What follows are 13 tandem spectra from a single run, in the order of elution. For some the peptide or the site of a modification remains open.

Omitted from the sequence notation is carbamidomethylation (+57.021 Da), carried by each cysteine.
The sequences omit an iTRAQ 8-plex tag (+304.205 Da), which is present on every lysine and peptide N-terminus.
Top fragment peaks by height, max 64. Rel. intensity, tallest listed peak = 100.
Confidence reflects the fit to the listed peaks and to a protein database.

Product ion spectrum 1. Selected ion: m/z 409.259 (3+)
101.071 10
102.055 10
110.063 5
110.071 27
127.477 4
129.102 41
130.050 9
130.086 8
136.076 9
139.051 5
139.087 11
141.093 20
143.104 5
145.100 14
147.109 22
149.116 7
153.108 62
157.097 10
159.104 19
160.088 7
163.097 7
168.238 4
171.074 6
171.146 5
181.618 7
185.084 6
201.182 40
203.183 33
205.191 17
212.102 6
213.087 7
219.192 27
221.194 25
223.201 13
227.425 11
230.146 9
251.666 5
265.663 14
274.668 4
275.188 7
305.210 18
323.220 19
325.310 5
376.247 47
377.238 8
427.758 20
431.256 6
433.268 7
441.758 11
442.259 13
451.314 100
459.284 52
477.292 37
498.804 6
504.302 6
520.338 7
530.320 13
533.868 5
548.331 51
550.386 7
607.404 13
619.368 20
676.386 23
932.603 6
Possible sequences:
- ATAAGVK - 99%
Peak annotations: 451.314 y1 +K, 550.386 y2 +V, 607.404 y3 +G, 376.247 b1 +A, 477.292 b2 +T, 548.331 b3 +A, 619.368 b4 +A, 676.386 b5 +G, 459.284 b2-18, 530.320 b3-18, 520.338 a3, 305.210 intact tag

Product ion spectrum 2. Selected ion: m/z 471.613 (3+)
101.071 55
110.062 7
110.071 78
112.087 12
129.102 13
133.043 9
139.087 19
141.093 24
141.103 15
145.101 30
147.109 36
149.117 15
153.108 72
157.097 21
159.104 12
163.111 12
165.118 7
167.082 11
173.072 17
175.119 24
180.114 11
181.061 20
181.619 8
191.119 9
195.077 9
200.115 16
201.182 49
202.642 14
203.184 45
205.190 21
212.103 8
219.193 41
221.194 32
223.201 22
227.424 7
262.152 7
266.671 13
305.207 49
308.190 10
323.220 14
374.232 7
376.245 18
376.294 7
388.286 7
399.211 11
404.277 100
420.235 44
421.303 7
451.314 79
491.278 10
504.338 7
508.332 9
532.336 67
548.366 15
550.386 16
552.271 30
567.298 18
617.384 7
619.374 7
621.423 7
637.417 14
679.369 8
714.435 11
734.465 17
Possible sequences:
- VQM[Oxidation]PSVK - 99%
Peak annotations: 451.314 y1 +K, 550.386 y2 +V, 637.417 y3 +S, 734.465 y4 +P, 404.277 b1 +V, 532.336 b2 +Q, 679.369 b3 +M[Oxidation], 504.338 a2, 101.071 imm. Q, 305.207 intact tag

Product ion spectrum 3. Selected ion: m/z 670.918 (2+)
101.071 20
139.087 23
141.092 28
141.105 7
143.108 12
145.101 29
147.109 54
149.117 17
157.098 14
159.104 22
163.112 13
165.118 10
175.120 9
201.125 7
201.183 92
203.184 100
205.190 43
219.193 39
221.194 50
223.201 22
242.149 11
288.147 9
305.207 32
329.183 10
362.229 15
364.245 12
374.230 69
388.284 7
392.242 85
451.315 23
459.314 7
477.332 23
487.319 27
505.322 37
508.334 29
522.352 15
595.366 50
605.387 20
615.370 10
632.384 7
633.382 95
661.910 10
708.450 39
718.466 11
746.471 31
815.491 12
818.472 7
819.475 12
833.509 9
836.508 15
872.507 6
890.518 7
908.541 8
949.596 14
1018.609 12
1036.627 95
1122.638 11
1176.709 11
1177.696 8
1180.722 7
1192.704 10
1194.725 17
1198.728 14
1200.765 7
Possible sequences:
- SLQLSGK - 99%
Peak annotations: 451.315 y1 +K, 508.334 y2 +G, 595.366 y3 +S, 708.450 y4 +L, 836.508 y5 +Q, 949.596 y6 +L, 392.242 b1 +S, 505.322 b2 +L, 633.382 b3 +Q, 746.471 b4 +L, 890.518 b6 +SG, 819.475 y5-17, 487.319 b2-18, 615.370 b3-18, 815.491 b5-18, 872.507 b6-18, 364.245 a1, 477.332 a2, 605.387 a3, 718.466 a4, 661.910 prec-18(2+), 101.071 imm. Q

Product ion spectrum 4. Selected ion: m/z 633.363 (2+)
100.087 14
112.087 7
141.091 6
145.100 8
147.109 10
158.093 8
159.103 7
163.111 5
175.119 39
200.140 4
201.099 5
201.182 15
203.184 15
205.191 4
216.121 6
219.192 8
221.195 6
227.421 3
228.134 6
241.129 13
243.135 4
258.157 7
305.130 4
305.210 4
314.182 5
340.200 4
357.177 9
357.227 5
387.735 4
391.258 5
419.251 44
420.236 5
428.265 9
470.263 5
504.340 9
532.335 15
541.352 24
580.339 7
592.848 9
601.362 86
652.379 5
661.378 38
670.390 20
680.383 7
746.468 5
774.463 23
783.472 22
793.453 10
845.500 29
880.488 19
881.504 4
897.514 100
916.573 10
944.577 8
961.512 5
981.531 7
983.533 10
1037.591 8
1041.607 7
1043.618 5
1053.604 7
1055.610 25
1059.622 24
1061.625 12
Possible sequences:
- NIELAVM[Oxidation]R - 99%
Peak annotations: 175.119 y1 +R, 419.251 b1 +N, 532.335 b2 +I, 661.378 b3 +E, 774.463 b4 +L, 845.500 b5 +A, 944.577 b6 +V, 158.093 y1-17, 258.157 y2-64, 305.130 y2-17, 670.390 y6-64, 783.472 y7-64, 391.258 a1, 504.340 a2, 746.468 a4, 916.573 a6, 601.362 prec-64(2+), 112.087 imm. R-17, 305.210 intact tag

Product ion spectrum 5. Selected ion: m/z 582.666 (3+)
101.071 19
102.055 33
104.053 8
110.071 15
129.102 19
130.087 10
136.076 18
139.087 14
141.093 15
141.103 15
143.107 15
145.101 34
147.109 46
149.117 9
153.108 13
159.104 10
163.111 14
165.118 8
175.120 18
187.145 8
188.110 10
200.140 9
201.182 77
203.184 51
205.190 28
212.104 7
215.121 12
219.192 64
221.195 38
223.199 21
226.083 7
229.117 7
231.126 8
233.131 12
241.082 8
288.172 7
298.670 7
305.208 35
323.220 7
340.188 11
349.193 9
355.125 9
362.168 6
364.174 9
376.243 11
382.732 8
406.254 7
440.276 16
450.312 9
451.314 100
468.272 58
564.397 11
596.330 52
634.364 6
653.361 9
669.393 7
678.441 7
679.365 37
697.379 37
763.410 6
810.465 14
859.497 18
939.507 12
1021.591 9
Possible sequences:
- YQTIEENIK - 99%
Peak annotations: 451.314 y1 +K, 564.397 y2 +I, 678.441 y3 +N, 468.272 b1 +Y, 596.330 b2 +Q, 697.379 b3 +T, 810.465 b4 +I, 939.507 b5 +E, 679.365 b3-18, 440.276 a1, 669.393 a3, 101.071 imm. Q, 102.055 imm. E, 136.076 imm. Y

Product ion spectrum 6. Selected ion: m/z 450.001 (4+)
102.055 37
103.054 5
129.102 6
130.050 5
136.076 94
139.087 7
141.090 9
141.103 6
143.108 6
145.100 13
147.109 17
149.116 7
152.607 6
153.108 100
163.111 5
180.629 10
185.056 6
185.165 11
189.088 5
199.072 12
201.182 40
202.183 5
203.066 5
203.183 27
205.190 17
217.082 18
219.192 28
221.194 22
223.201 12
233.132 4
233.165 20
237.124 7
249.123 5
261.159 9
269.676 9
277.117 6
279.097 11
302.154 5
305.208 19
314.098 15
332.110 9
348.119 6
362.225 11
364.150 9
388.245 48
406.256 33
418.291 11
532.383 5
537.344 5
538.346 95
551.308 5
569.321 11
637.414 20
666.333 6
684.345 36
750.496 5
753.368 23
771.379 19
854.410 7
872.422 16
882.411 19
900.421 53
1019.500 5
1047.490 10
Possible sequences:
- TYDSEFLVSK - 99%
Peak annotations: 538.346 y2 +SK, 269.676 y2(2+), 637.414 y3 +V, 750.496 y4 +L, 406.256 b1 +T, 569.321 b2 +Y, 684.345 b3 +D, 771.379 b4 +S, 900.421 b5 +E, 1047.490 b6 +F, 261.159 y2-17(2+), 551.308 b2-18, 666.333 b3-18, 753.368 b4-18, 882.411 b5-18, 872.422 a5, 364.150 int(SEF), 102.055 imm. E, 136.076 imm. Y, 305.208 intact tag

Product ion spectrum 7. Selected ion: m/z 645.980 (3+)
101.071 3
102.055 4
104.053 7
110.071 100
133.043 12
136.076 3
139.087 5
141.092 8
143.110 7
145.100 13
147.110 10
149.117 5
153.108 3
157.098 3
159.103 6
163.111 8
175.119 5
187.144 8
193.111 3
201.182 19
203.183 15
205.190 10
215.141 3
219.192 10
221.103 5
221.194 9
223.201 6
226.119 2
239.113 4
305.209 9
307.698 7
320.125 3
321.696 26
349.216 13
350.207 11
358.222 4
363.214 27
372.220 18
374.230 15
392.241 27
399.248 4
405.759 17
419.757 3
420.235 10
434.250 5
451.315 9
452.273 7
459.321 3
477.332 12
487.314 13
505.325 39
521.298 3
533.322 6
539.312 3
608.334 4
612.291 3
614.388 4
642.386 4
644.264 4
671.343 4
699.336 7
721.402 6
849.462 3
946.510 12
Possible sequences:
- FSCMCPQGYQVVR - 90%
Peak annotations: 175.119 y1 +R, 721.402 y6, 849.462 y7 +Q, 946.510 y8 +P, 452.273 b1 +F, 539.312 b2 +S, 699.336 b3 +C, 521.298 b2-18, 671.343 a3, 101.071 imm. Q, 104.053 imm. M, 133.043 imm. C(cam), 136.076 imm. Y

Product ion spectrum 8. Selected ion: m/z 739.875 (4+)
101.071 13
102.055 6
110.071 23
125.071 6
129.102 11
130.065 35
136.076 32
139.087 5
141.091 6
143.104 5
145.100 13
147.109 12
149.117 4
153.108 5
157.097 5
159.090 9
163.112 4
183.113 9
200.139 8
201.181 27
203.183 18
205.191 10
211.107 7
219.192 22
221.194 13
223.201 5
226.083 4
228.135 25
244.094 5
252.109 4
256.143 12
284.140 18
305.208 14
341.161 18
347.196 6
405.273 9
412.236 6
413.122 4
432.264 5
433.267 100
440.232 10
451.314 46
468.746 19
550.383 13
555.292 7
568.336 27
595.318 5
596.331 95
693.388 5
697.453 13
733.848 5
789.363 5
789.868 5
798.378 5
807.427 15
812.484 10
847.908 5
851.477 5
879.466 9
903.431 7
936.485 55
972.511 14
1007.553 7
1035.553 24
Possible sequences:
- QYPWGVVQVENENHCDFVK - 99%
Peak annotations: 451.314 y1 +K, 550.383 y2 +V, 697.453 y3 +F, 812.484 y4 +D, 972.511 y5 +C, 555.292 y6(2+) +H, 733.848 y9(2+) +NEN, 798.378 y10(2+) +E, 847.908 y11(2+) +V, 433.267 b1 +Q, 596.331 b2 +Y, 693.388 b3 +P, 879.466 b4 +W, 936.485 b5 +G, 1035.553 b6 +V, 789.363 y10-18(2+), 789.868 y10-17(2+), 903.431 y12-17(2+), 405.273 a1, 568.336 a2, 1007.553 a6, 129.102 int(GV-28), 157.097 int(GV), 200.139 int(VQ-28), 226.083 int(EN-18), 228.135 int(VQ), 244.094 int(EN), 252.109 int(NH), 256.143 int(PW-28), 284.140 int(PW), 341.161 int(PWG), 413.122 int(HCD), 101.071 imm. Q, 102.055 imm. E, 110.071 imm. H, 136.076 imm. Y, 159.090 imm. W

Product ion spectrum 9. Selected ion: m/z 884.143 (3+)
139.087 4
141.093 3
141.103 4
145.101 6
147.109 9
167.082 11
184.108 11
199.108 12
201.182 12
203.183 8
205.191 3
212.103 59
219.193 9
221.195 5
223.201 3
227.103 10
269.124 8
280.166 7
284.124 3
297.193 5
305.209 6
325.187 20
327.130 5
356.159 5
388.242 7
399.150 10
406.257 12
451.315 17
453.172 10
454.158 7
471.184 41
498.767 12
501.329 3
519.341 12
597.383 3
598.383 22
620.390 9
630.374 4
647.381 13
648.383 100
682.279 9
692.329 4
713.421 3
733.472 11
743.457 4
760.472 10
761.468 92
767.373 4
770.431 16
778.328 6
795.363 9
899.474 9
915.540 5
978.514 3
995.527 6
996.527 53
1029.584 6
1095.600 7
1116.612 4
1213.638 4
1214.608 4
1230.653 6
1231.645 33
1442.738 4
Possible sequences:
- TLEIPGNSDPNIVPEGDFK - 99%
Peak annotations: 451.315 y1 +K, 598.383 y2 +F, 770.431 y4 +GD, 899.474 y5 +E, 996.527 y6 +P, 498.767 y6(2+), 1095.600 y7 +V, 406.257 b1 +T, 519.341 b2 +L, 648.383 b3 +E, 761.468 b4 +I, 915.540 b6 +PG, 1029.584 b7 +N, 1116.612 b8 +S, 1231.645 b9 +D, 1442.738 b11 +PN, 978.514 y6-18, 501.329 b2-18, 630.374 b3-18, 743.457 b4-18, 1213.638 b9-18, 1214.608 b9-17, 620.390 a3, 733.472 a4, 184.108 int(PN-28), 199.108 int(PE-28), 212.103 int(PN), 227.103 int(PE), 269.124 int(PGN), 284.124 int(PEG), 325.187 int(PNI), 327.130 int(DPN), 399.150 int(PEGD), 471.184 int(PGNSD), 305.209 intact tag

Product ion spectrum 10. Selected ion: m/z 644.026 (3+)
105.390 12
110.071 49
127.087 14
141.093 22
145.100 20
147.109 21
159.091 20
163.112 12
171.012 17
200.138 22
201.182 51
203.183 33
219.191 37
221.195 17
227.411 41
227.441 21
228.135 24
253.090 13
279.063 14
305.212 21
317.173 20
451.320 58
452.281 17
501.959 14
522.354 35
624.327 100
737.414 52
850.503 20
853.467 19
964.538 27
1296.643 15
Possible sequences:
- FGDLLNIDDTAK - 99%
Peak annotations: 451.320 y1 +K, 522.354 y2 +A, 853.467 y5 +DDT, 452.281 b1 +F, 624.327 b3 +GD, 737.414 b4 +L, 850.503 b5 +L, 964.538 b6 +N, 305.212 intact tag

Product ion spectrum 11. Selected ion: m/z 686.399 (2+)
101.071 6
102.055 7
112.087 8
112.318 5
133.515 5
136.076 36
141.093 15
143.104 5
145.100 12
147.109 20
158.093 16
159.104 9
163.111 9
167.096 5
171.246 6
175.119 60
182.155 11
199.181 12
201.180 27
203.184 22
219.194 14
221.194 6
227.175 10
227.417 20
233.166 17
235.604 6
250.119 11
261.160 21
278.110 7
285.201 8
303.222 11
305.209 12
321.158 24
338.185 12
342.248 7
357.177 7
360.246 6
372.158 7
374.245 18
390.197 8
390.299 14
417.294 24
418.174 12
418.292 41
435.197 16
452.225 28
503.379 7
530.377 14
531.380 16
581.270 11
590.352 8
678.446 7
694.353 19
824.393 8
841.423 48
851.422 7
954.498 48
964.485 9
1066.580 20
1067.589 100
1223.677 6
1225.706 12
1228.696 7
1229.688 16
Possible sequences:
- LIFLENYR - 99%
Peak annotations: 175.119 y1 +R, 338.185 y2 +Y, 452.225 y3 +N, 581.270 y4 +E, 694.353 y5 +L, 841.423 y6 +F, 954.498 y7 +I, 418.292 b1 +L, 531.380 b2 +I, 678.446 b3 +F, 158.093 y1-17, 321.158 y2-17, 435.197 y3-17, 824.393 y6-17, 390.299 a1, 503.379 a2, 233.166 int(IF-28), 261.160 int(IF), 357.177 int(LEN), 374.245 int(IFL), 102.055 imm. E, 112.087 imm. R-17, 136.076 imm. Y

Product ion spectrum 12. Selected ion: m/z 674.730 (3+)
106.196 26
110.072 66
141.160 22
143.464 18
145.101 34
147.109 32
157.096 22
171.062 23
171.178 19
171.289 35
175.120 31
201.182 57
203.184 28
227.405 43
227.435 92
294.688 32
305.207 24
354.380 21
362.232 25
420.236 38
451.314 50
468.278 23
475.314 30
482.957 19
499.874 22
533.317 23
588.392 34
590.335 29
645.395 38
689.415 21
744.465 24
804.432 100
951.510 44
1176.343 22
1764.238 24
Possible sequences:
- DLGVDFLTIVGHK - 99%
Peak annotations: 451.314 y1 +K, 294.688 y2(2+) +H, 645.395 y3 +G, 744.465 y4 +V, 420.236 b1 +D, 533.317 b2 +L, 590.335 b3 +G, 689.415 b4 +V, 804.432 b5 +D, 951.510 b6 +F, 110.072 imm. H

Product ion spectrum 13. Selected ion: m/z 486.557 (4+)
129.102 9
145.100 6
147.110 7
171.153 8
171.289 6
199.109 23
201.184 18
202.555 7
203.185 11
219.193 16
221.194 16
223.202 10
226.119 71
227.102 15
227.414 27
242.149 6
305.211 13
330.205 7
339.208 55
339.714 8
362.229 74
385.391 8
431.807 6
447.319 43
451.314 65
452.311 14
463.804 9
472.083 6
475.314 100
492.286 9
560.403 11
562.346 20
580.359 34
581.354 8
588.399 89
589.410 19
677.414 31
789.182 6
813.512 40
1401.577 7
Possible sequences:
- GLIPQLIGVAPEK - 50%
- GLLPQLLGVAPEK - 50%
The I/L forms fit the peaks equally well.
Peak annotations for the first candidate: 451.314 y1 +K, 580.359 y2 +E, 677.414 y3 +P, 339.208 y3(2+), 362.229 b1 +G, 475.314 b2 +L, 588.399 b3 +I, 813.512 b5 +PQ, 562.346 y2-18, 330.205 y3-18(2+), 447.319 a2, 560.403 a3, 226.119 int(PQ), 227.102 int(PE), 242.149 int(QL), 305.211 intact tag

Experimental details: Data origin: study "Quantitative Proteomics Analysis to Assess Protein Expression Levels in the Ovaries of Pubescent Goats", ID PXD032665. Species: Capra hircus. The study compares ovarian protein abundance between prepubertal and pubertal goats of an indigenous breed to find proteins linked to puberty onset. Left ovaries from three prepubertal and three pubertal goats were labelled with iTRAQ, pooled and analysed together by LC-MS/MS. Ovarian proteins extracted, trypsin digested, iTRAQ labelled and pooled; Easy-nLC 1200 C18 nano-LC (60 min gradient) coupled to Orbitrap Exploris 480, nano-ESI positive, data-dependent acquisition with HCD. Conditions of this sample: strain: Anhui white goat; material: ovary; itraq mix: prepubertal and pubertal ovaries. The enzyme used for digestion was trypsin.